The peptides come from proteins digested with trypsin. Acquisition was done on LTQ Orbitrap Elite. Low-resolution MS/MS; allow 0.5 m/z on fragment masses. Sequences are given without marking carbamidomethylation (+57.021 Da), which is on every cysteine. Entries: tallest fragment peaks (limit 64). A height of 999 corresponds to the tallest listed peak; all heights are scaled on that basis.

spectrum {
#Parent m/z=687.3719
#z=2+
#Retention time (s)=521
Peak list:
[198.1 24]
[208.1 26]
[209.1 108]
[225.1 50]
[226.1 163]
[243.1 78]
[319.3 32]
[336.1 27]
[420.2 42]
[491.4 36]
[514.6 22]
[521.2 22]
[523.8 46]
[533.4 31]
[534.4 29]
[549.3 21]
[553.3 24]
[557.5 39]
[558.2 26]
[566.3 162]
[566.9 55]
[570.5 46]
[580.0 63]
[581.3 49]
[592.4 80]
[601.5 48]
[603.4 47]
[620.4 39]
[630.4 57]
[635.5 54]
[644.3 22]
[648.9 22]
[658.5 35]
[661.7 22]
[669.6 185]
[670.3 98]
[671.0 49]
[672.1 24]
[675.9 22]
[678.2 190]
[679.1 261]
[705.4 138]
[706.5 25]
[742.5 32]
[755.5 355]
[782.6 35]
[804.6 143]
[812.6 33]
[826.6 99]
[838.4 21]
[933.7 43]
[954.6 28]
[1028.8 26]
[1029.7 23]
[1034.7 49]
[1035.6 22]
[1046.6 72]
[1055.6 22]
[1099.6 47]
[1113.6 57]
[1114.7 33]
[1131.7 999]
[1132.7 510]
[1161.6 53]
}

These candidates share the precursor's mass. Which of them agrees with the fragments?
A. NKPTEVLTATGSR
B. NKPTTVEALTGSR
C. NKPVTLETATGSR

The peptide is NKPTEVLTATGSR (A). b and y ions with a match: 17 for A, 11 for B and 12 for C.

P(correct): 99%
Annotation:
mz,ion
319.3,y3
420.2,y4
491.4,y5
592.4,y6
705.4,y7
804.6,y8
933.7,y9
1034.7,y10
1131.7,y11
566.3,y11++
630.4,y12++
669.6,b6
782.6,b7
954.6,b9
1055.6,b10
1113.6,y11-H2O
225.1,b2-H2O
226.1,b2-NH3
553.3,b5-NH3
678.2,p-H2O++
706.5,y7 isotope
1035.6,y10 isotope
1132.7,y11 isotope